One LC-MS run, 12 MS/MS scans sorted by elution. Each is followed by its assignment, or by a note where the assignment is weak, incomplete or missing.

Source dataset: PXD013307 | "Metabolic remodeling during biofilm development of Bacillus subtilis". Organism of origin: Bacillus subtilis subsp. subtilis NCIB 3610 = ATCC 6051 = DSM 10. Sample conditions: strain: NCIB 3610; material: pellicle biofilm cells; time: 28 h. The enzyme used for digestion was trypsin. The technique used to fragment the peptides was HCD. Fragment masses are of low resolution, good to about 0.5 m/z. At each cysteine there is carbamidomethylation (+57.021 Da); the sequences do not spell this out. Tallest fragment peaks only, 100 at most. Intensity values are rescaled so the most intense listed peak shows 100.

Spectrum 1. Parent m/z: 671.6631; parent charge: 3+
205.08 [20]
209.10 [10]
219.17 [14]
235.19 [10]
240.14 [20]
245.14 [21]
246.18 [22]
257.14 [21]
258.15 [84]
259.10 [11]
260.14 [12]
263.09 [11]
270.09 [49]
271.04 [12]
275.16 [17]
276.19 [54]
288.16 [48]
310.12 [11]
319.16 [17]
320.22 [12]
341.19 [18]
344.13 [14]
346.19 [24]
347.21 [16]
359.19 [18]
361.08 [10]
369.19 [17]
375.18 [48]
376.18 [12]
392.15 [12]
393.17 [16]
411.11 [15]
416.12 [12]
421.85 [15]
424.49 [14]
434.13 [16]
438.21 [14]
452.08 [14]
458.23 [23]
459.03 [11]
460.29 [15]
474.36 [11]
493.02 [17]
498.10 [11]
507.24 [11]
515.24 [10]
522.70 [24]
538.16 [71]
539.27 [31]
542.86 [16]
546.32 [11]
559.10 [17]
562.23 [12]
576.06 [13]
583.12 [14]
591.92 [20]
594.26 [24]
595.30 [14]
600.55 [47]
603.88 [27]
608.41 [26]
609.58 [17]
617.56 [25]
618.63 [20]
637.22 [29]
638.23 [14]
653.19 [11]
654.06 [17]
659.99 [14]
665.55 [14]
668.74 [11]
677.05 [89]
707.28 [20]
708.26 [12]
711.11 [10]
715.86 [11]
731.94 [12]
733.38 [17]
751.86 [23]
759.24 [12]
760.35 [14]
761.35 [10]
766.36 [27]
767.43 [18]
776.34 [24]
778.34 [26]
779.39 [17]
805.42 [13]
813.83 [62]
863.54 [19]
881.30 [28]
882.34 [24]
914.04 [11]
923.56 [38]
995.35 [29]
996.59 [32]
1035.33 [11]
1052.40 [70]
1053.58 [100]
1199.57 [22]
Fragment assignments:
| m/z | ion |
|---|---|
| 275.16 | y2 +QK |
| 346.19 | y3 +A |
| 594.26 | y5 +TF |
| 707.28 | y6 +L |
| 778.34 | y7 +A |
| 608.41 | y12++ |
| 677.05 | y13++ +H |
| 733.38 | y14++ +I |
| 813.83 | y15++ +C |
| 288.16 | b3 +ADT |
| 258.15 | y2-NH3 |
| 270.09 | b3-H2O |
| 369.19 | b4-H2O |
| 260.14 | a3 |
| 760.35 | b15++ or y7-H2O |
| 665.55 | precursor-H2O+++ |
| 708.26 | y6 iso1 |
Hits: {"ADTVCIHGDGAHALTFAQK isolated at M+1": "very high"}

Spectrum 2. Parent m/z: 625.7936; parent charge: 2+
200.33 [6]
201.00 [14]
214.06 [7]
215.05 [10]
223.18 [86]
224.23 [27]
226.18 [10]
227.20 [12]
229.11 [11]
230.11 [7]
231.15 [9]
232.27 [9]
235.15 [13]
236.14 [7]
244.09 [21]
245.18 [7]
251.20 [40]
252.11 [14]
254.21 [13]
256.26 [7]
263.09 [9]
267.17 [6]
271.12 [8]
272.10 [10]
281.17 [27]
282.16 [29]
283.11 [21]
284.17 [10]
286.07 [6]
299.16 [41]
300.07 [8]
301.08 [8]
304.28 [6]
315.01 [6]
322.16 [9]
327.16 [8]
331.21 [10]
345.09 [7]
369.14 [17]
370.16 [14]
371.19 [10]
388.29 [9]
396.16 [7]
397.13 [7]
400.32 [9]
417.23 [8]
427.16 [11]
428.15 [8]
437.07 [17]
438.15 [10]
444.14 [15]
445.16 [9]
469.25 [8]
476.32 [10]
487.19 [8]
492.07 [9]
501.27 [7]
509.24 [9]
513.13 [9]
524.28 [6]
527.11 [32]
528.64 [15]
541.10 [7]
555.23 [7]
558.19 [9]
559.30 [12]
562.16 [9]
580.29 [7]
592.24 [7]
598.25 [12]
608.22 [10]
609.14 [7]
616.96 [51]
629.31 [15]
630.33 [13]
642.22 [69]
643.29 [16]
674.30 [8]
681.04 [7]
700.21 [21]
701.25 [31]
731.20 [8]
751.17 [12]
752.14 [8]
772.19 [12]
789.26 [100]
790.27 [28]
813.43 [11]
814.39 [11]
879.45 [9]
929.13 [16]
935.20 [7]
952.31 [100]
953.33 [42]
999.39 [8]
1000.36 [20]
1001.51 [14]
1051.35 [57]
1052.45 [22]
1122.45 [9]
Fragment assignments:
| m/z | ion |
|---|---|
| 527.11 | y5 |
| 642.22 | y6 +D |
| 789.26 | y7 +F |
| 952.31 | y8 +Y |
| 1051.35 | y9 +V |
| 1122.45 | y10 +A |
| 299.16 | b3 +QAV |
| 214.06 | y2-H2O |
| 215.05 | y2-NH3 |
| 427.16 | y4-NH3 |
| 281.17 | b3-H2O |
| 282.16 | b3-NH3 |
| 592.24 | b5-NH3 |
| 271.12 | a3 |
| 444.14 | y4 or b4-H2O |
| 616.96 | precursor-H2O++ |
| 643.29 | y6 iso1 |
| 953.33 | y8 iso1 |
| 1052.45 | y9 iso1 |
Hits: {"QAVYFDT(-h2o)PDGR": "high"}

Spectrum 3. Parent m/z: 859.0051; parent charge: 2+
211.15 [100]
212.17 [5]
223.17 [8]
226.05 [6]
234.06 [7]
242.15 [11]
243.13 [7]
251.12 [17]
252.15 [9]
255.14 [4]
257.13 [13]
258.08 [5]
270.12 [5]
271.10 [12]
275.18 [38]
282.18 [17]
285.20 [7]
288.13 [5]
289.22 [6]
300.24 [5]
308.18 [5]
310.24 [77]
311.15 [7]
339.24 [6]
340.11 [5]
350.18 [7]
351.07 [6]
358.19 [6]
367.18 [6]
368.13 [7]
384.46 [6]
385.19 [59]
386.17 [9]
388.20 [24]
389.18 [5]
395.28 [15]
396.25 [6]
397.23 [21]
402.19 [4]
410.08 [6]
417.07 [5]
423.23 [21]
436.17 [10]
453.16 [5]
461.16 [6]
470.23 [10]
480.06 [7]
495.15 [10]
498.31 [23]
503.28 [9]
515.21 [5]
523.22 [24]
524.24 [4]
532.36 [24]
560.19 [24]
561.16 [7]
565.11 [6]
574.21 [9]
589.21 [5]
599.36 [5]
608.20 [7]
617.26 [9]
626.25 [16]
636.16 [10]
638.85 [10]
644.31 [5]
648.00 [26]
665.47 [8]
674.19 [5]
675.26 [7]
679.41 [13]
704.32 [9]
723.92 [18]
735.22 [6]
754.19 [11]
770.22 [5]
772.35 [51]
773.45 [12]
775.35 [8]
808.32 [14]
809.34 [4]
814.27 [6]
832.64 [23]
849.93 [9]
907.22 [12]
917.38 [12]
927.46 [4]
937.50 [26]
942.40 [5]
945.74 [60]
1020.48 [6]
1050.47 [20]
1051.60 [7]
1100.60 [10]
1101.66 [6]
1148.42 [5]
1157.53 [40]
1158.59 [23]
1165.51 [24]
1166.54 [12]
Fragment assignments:
| m/z | ion |
|---|---|
| 275.18 | y2 +KK |
| 388.20 | y3 +I |
| 503.28 | y4 +D |
| 574.21 | y5 +A |
| 675.26 | y6 +T |
| 772.35 | y7 +P |
| 942.40 | y9 +GI |
| 1100.60 | y11 +GT |
| 1157.53 | y12 +G |
| 648.00 | y13++ +H |
| 704.32 | y14++ +L |
| 211.15 | b2 +PL |
| 310.24 | b3 +V |
| 423.23 | b4 +L |
| 560.19 | b5 +H |
| 617.26 | b6 +G |
| 775.35 | b8 +GT |
| 945.74 | b10 +GI |
| 665.47 | b14++ |
| 257.13 | y2-H2O |
| 599.36 | b6-H2O |
| 927.46 | b10-H2O |
| 282.18 | a3 |
| 395.28 | a4 |
| 532.36 | a5 |
| 849.93 | precursor-H2O++ |
| 389.18 | y3 iso1 |
| 561.16 | b5 iso1 |
| 773.45 | y7 iso1 |
| 1101.66 | y11 iso1 |
| 1158.59 | y12 iso1 |
Hits: {"PLVLHGGTGIPTADIKK": "very high"}

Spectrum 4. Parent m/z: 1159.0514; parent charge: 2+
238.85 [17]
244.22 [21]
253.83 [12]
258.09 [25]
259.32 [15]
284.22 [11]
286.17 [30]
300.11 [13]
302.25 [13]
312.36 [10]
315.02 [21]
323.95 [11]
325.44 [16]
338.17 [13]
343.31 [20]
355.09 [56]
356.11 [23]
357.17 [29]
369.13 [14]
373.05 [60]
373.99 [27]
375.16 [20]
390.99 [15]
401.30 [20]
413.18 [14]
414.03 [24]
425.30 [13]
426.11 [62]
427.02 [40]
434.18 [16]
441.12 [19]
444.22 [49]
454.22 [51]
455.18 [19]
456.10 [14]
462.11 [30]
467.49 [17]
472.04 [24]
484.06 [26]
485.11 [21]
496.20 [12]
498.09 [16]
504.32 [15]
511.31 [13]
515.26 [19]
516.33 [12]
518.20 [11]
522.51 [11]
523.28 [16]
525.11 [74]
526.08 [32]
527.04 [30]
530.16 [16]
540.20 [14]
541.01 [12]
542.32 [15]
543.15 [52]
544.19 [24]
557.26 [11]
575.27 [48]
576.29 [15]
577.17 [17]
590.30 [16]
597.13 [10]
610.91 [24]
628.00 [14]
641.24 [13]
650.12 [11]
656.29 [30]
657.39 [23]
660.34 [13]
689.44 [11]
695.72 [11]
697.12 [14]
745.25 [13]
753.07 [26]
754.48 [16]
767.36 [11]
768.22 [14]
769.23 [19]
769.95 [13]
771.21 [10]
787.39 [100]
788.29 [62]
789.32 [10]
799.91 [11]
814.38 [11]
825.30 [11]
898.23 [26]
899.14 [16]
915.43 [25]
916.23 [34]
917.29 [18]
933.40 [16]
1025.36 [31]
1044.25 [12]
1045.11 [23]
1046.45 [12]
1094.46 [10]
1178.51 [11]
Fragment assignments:
| m/z | ion |
|---|---|
| 375.16 | y3 +EVK |
| 504.32 | y4 +E |
| 575.27 | y5 +A |
| 787.39 | y7 +PD |
| 258.09 | b3 +EGA |
| 373.05 | b4 +D |
| 543.15 | b6 +VA |
| 656.29 | b7 +I |
| 933.40 | b9 +NY |
| 1046.45 | b10 +L |
| 357.17 | y3-H2O |
| 557.26 | y5-H2O |
| 355.09 | b4-H2O |
| 454.22 | b5-H2O |
| 525.11 | b6-H2O |
| 444.22 | a5 |
| 515.26 | a6 |
| 915.43 | y8 or b9-H2O |
| 455.18 | b5-H2O iso1 |
| 526.08 | b6-H2O iso1 |
| 544.19 | b6 iso1 |
| 576.29 | y5 iso1 |
| 788.29 | y7 iso1 |
Hits: {"EGADVAINYLPEEQPDAEEVK isolated at M+1": "very high"}

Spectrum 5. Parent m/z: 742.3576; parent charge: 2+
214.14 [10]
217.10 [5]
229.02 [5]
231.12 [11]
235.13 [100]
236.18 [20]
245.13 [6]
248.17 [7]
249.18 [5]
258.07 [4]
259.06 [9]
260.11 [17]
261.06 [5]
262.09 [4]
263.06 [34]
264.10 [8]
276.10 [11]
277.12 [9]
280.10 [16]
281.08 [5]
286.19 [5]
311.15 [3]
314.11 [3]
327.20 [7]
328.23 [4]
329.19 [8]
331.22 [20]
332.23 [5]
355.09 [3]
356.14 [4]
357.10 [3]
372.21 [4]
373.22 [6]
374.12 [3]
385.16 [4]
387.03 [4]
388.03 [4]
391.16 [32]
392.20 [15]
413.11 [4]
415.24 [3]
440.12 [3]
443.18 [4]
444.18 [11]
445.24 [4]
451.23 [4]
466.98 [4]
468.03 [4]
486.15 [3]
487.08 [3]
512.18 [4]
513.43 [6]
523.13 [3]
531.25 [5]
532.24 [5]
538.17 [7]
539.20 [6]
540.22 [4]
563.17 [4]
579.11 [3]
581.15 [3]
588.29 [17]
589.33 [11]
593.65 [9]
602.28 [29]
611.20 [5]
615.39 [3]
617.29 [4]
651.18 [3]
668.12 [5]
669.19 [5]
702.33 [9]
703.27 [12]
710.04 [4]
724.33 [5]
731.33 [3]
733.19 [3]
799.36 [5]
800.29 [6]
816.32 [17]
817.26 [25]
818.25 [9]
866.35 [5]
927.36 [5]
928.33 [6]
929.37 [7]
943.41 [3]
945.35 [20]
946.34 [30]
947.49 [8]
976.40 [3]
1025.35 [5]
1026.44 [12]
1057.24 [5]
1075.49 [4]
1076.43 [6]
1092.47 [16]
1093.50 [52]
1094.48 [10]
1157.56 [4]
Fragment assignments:
| m/z | ion |
|---|---|
| 260.11 | y2 +IK |
| 331.22 | y3 +A |
| 444.18 | y4 +L |
| 531.25 | y5 +S |
| 588.29 | y6 +G |
| 703.27 | y7 +N(deam) |
| 817.26 | y8 +N |
| 946.34 | y9 +E |
| 1093.50 | y10 +F |
| 263.06 | b2 +DF |
| 391.16 | b3 +Q |
| 538.17 | b4 +F |
| 314.11 | y3-NH3 |
| 799.36 | y8-H2O |
| 928.33 | y9-H2O |
| 929.37 | y9-NH3 |
| 1075.49 | y10-H2O |
| 1076.43 | y10-NH3 |
| 602.28 | y11-H2O++ |
| 245.13 | b2-H2O |
| 373.22 | b3-H2O |
| 235.13 | a2 |
| 445.24 | y4 iso1 |
| 818.25 | y8 iso1 |
| 947.49 | y9 iso1 |
| 1094.48 | y10 iso1 |
Hits: {"DFQFENN(deam)GSLAIK": "moderate", "DFQ(deam)FENNGSLAIK": "very low", "DFQFEN(deam)NGSLAIK": "very low"}
Same sequence; the site is what is uncertain.

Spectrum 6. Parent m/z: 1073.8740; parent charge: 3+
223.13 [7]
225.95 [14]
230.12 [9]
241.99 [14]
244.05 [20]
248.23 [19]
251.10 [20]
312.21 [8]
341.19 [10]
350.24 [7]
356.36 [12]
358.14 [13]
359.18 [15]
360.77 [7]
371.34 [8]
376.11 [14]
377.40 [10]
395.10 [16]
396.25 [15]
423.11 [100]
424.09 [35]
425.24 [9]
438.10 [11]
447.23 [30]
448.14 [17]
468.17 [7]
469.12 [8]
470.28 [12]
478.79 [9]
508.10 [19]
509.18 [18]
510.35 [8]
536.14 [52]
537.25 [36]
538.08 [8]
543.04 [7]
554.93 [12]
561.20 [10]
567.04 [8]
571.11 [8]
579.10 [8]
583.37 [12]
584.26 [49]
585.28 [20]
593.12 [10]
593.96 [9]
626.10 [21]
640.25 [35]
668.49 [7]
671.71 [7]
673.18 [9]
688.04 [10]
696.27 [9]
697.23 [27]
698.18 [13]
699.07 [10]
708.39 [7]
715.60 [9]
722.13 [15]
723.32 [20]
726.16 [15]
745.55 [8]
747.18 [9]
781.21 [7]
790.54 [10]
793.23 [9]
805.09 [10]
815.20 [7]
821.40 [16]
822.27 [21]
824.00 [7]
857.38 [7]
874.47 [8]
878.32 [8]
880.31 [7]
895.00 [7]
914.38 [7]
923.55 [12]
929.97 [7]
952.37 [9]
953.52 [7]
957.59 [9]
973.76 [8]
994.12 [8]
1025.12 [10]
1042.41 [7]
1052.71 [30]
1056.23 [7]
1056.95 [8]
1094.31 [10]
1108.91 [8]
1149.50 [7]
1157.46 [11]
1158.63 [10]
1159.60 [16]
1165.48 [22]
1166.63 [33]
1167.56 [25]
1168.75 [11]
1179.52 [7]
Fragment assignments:
| m/z | ion |
|---|---|
| 248.23 | y2 +TK |
| 376.11 | y3 +Q |
| 447.23 | y4 +A |
| 584.26 | y5 +H |
| 697.23 | y6 +I |
| 1157.46 | y10 |
| 878.32 | y15++ |
| 914.38 | y16++ +A |
| 423.11 | b4 |
| 536.14 | b5 +I |
| 821.40 | b8 +GEV |
| 554.93 | b11++ +TAD |
| 1165.48 | b12 +G |
| 583.37 | b12++ |
| 640.25 | b13++ +I |
| 696.27 | b14++ +L |
| 230.12 | y2-H2O |
| 358.14 | y3-H2O |
| 359.18 | y3-NH3 |
| 395.10 | a4 |
| 424.09 | b4 iso1 |
| 585.28 | y5 iso1 |
| 698.18 | y6 iso1 |
| 1158.63 | y10 iso1 |
Hits: {"DAVHIGEVTADGILAIQNQDGQQM(ox)IHAQTK isolated at M+2": "high", "DAVHIGEVTADGILAIQN(deam)QDGQQM(ox)IHAQTK isolated at M+1": "very low"}
Either deamidation, or the instrument picked a heavier isotope.

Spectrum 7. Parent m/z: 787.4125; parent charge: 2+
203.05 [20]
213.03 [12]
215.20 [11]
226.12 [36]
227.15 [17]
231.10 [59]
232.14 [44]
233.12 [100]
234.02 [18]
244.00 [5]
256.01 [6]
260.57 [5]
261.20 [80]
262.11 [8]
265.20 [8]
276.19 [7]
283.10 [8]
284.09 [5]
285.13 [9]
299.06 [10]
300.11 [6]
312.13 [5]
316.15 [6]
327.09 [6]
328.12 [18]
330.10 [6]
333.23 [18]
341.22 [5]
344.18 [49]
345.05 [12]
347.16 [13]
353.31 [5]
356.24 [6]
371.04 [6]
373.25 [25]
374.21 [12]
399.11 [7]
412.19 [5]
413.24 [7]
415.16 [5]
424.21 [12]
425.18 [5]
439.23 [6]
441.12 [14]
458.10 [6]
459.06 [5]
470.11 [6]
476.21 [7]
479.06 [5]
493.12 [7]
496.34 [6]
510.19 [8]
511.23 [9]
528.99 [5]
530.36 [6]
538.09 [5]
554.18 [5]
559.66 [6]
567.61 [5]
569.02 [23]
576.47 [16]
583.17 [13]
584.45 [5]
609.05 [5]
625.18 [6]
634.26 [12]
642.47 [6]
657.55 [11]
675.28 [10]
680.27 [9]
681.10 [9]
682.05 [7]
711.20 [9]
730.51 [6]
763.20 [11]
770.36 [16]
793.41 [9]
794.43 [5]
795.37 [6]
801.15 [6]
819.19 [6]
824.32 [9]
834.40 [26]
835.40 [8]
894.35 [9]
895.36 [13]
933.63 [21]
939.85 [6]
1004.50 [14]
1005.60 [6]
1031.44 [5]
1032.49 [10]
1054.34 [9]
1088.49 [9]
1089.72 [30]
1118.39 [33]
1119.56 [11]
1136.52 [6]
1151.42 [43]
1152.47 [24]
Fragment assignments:
| m/z | ion |
|---|---|
| 347.16 | y3 +DGR |
| 510.19 | y4 +Y |
| 793.41 | y7 +IAV |
| 1031.44 | y9 +HT |
| 1088.49 | y10 +G |
| 226.12 | b2 +PQ |
| 373.25 | b3 +F |
| 215.20 | y2-NH3 |
| 330.10 | y3-NH3 |
| 493.12 | y4-NH3 |
| 356.24 | b3-NH3 |
| 680.27 | y6 or b6 |
| 894.35 | y8 or b8 |
| 794.43 | y7 iso1 |
Hits: {"PQFIGHTIAVYDGR": "high"}

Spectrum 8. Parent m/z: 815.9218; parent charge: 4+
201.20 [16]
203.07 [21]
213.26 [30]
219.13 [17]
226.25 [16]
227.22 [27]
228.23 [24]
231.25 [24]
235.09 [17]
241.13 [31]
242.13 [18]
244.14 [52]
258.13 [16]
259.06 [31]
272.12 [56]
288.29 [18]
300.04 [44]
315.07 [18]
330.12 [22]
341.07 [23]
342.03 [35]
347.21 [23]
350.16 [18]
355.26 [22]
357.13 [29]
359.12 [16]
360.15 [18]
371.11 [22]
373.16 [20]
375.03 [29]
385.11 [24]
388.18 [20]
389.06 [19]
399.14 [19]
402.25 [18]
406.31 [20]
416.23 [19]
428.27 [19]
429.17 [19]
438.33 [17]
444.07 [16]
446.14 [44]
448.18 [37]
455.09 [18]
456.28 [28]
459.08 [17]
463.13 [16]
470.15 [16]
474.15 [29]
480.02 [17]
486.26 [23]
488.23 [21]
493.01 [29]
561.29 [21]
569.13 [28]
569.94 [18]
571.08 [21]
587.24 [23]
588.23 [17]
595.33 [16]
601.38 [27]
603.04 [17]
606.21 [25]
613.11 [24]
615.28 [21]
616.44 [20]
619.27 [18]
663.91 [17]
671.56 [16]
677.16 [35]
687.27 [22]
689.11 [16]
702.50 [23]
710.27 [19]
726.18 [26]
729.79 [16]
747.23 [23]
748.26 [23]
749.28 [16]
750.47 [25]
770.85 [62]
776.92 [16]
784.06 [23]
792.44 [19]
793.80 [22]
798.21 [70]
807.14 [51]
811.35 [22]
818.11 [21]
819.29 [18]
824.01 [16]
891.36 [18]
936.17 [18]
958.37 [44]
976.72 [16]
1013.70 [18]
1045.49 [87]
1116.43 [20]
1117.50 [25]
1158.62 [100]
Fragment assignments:
| m/z | ion |
|---|---|
| 406.31 | y3 +ACR |
| 606.21 | y5 +IS |
| 371.11 | b3 +LKE |
| 388.18 | y3-H2O |
| 677.16 | y6 or b18+++ |
| 811.35 | precursor-H2O++++ |
Hits: {"LKEELNIPVMHDDQHGTAVVTLAAAISACR isolated at M+1": "low"}

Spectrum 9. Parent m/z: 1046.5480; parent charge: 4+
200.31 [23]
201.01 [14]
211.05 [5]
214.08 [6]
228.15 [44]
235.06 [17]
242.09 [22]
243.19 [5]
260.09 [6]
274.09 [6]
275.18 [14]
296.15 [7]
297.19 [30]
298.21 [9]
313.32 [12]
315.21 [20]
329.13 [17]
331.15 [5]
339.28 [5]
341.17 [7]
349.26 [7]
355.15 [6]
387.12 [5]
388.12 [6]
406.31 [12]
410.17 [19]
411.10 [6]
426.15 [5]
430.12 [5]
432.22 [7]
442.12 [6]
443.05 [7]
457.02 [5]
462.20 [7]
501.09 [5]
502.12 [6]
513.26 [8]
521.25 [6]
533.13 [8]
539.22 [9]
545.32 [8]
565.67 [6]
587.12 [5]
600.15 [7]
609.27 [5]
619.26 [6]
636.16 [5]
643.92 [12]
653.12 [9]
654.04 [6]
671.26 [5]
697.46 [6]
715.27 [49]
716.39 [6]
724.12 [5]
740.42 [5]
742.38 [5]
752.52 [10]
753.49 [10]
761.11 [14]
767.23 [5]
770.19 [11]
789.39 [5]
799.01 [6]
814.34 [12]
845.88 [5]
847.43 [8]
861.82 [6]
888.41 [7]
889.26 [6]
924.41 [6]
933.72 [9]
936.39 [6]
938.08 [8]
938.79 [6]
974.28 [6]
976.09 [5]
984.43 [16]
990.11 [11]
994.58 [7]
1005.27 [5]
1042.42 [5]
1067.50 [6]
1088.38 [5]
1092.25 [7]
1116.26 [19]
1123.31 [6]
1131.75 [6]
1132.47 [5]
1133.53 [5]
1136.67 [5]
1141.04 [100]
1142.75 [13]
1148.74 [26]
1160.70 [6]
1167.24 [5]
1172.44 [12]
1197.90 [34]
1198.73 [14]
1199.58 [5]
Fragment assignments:
| m/z | ion |
|---|---|
| 275.18 | y2 +KK |
| 406.31 | y3 +M |
| 619.26 | y5 +NV |
| 994.58 | y8 +FVE |
| 933.72 | y15++ |
| 990.11 | y16++ +I |
| 1092.25 | y18++ +GF |
| 1141.04 | y19++ +P |
| 761.11 | y19+++ |
| 1197.90 | y20++ +N |
| 1116.26 | y28+++ |
| 228.15 | b2 +NI |
| 315.21 | b3 +S |
| 740.42 | b7 |
| 297.19 | b3-H2O |
| 410.17 | b4-H2O |
| 539.22 | b5-NH3 |
| 411.10 | b4-H2O iso1 |
Hits: {"NISIQLAPHNITVNCLNPGFIATDRYHQFVENVMKK isolated at M+1": "moderate", "NISIQLAPHNITVNCLN(deam)PGFIATDRYHQFVENVMKK": "very low"}
Either deamidation, or the instrument picked a heavier isotope.

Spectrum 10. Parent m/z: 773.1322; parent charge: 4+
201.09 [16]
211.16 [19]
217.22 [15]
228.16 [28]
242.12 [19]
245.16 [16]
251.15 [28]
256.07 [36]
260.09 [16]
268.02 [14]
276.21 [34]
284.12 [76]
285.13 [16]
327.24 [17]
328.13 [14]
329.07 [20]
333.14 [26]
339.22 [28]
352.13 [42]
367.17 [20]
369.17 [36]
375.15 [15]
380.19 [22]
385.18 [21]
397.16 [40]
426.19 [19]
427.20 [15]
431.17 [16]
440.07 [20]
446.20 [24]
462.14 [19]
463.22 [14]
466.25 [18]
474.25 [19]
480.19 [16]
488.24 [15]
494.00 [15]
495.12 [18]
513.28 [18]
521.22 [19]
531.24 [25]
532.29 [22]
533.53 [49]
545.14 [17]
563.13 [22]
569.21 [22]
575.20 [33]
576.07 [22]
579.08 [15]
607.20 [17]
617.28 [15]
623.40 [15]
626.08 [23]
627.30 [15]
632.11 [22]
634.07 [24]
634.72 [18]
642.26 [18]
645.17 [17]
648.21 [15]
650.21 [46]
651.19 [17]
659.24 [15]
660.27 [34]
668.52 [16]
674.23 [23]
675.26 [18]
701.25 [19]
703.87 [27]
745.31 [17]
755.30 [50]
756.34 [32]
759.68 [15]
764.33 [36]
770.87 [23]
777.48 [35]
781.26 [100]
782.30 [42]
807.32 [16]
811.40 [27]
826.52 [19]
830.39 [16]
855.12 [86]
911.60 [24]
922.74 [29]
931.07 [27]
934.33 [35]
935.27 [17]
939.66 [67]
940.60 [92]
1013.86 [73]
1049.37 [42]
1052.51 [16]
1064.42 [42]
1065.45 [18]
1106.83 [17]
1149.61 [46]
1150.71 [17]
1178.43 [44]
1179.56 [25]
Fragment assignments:
| m/z | ion |
|---|---|
| 333.14 | y3 +SVK |
| 462.14 | y4 +E |
| 563.13 | y5 +T |
| 934.33 | y9 |
| 1049.37 | y10 +N(deam) |
| 1178.43 | y11 +E |
| 826.52 | y15++ |
| 855.12 | y16++ +G |
| 911.60 | y17++ +L |
| 939.66 | y18++ +G |
| 1013.86 | y19++ +F |
| 251.15 | b2 +LH |
| 521.22 | b5 +NGV |
| 650.21 | b6 +E |
| 781.26 | b7 +M |
| 1064.42 | b9 +PW |
| 634.72 | b11++ +FG |
| 745.31 | y7-H2O |
| 651.19 | b6 iso1 |
| 782.30 | b7 iso1 |
| 935.27 | y9 iso1 |
| 1065.45 | b9 iso1 |
| 1179.56 | y11 iso1 |
Hits: {"LHNGVEMPWFGLGVFKVEN(deam)GNEATESVK": "high"}

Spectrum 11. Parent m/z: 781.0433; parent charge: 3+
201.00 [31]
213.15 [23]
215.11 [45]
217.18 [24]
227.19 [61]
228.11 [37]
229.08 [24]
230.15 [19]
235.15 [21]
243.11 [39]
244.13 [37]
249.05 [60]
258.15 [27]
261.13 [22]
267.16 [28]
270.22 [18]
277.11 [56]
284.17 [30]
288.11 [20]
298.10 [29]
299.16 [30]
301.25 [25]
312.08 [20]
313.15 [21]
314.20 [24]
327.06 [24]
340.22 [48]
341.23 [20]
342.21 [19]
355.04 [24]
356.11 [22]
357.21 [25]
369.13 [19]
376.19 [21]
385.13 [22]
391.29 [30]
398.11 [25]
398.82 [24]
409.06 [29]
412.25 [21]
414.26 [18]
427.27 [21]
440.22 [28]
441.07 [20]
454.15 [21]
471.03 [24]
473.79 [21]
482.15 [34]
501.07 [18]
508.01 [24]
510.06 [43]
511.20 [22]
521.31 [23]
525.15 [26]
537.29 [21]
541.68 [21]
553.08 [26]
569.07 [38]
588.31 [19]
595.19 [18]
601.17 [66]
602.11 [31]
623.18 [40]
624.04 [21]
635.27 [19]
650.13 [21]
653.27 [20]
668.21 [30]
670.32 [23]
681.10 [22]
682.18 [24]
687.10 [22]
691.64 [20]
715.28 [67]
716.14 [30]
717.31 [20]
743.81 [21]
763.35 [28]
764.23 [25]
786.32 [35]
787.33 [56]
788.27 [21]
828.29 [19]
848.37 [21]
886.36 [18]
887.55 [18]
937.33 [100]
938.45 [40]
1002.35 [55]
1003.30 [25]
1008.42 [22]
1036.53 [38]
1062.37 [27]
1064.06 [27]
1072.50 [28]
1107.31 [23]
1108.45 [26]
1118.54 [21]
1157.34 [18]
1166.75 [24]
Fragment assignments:
| m/z | ion |
|---|---|
| 391.29 | y3 +TDR |
| 601.17 | y5 +PL |
| 301.25 | y5++ |
| 715.28 | y6 +N |
| 786.32 | y7 +A |
| 1002.35 | y9 +SE |
| 277.11 | b2 +IY |
| 1062.37 | b9 |
| 588.31 | b10++ +L |
| 249.05 | a2 |
| 602.11 | y5 iso1 |
| 716.14 | y6 iso1 |
| 1003.30 | y9 iso1 |
Hits: {"IYAPELMEDLYSEANPLTDR isolated at M+1": "high"}

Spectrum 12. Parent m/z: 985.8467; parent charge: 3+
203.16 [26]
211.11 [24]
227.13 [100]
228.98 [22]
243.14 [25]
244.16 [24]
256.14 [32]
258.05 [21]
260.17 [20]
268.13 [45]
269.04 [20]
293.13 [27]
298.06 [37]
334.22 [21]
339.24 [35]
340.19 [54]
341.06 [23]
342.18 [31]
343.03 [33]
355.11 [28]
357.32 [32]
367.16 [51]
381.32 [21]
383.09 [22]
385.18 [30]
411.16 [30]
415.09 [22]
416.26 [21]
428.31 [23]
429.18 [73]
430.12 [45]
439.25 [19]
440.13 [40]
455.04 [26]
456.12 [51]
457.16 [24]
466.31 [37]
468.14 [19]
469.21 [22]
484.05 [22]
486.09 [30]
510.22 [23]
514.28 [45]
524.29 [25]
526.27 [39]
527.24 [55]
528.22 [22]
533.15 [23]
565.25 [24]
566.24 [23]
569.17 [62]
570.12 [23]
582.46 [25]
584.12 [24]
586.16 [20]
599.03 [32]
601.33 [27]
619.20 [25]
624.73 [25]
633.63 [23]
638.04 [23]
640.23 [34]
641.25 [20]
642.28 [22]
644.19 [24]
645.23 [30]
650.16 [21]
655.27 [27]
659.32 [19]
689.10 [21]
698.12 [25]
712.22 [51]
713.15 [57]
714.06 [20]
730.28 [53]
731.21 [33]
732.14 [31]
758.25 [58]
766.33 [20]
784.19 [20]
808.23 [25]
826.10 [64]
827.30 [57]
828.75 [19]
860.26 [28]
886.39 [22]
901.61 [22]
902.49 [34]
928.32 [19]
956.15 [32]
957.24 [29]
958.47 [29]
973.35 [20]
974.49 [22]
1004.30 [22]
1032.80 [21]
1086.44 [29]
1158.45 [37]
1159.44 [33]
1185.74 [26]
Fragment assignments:
| m/z | ion |
|---|---|
| 203.16 | y2 +LA |
| 429.18 | y4 +PE |
| 645.23 | y6 +SE |
| 1158.45 | y11 |
| 256.14 | b3 +IAA |
| 385.18 | b4 +E |
| 456.12 | b5 +A |
| 569.17 | b6 +I |
| 640.23 | b7 +A |
| 758.25 | b15++ |
| 974.49 | b20-H2O++ |
| 570.12 | b6 iso1 |
| 1159.44 | y11 iso1 |
Hits: {"IAAEAIAGEPAEIDYLGIPAVVFSEPELA": "high"}